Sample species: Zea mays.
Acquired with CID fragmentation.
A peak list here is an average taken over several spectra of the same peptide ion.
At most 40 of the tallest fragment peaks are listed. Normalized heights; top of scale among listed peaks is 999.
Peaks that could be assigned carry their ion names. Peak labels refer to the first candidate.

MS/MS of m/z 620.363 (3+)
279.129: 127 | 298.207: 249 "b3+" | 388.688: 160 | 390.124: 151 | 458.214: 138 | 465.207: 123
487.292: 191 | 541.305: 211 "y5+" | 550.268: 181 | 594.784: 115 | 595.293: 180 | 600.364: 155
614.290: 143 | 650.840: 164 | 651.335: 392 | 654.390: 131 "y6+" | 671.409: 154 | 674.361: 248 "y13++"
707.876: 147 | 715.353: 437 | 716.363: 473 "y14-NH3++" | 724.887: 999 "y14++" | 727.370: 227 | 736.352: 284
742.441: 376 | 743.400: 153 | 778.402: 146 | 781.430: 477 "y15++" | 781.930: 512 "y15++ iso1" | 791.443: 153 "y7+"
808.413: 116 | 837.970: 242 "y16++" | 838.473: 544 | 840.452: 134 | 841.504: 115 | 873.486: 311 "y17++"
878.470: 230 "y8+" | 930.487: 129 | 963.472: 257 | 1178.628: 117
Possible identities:
1. IALLTAVDALSHIHGLSK [99%]
Modified residues: none
Elemental formula: C84H143N23O24
Calculated mass: 1858.0676 Da
Bond coverage: 9 of 17
Residues whose order the peaks leave open: A6-L10, H14-K18